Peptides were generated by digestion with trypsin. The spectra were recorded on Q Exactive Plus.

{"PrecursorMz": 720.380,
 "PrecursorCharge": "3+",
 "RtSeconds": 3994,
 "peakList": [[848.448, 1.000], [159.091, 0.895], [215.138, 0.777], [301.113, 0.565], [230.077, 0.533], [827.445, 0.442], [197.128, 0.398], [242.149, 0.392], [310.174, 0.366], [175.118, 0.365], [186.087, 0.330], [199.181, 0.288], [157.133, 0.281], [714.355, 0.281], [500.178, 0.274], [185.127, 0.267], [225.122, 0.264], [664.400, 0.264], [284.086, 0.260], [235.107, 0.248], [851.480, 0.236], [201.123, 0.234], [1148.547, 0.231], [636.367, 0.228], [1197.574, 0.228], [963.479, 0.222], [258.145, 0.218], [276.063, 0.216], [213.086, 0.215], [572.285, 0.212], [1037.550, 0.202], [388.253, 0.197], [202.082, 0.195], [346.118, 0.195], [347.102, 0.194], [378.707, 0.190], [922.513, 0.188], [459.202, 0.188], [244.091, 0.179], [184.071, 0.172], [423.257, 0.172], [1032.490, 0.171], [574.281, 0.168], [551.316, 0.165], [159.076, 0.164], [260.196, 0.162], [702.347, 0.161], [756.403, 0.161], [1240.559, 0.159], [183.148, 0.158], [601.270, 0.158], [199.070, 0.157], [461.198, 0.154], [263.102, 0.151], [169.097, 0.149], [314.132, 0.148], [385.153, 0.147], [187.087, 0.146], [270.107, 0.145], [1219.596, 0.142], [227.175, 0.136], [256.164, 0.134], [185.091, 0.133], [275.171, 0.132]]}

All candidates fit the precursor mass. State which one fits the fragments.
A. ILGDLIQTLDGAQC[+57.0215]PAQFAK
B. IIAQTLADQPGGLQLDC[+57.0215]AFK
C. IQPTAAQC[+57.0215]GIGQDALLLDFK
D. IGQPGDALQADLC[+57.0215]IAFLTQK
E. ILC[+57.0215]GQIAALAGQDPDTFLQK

E: ILC[+57.0215]GQIAALAGQDPDTFLQK.

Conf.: high, 99%
Labelled peaks: 275.171 is y2; 388.253 is y3; 636.367 is y5; 848.448 is y7; 963.479 is y8; 1148.547 is y10; 1219.596 is y11; 227.175 is b2; 572.285 is b5; 756.403 is b7; 827.445 is b8; 258.145 is y2-NH3; 310.174 is y5-NH3++; 922.513 is b9-H2O; 199.181 is a2; 242.149 is LAG internal; 256.164 is IAA internal; 301.113 is GQD internal; 314.132 is PDT internal; 346.118 is C[+57.0215]GQ internal; 459.202 is LC[+57.0215]GQ internal; 461.198 is PDTF internal; 702.347 is PDTFLQ internal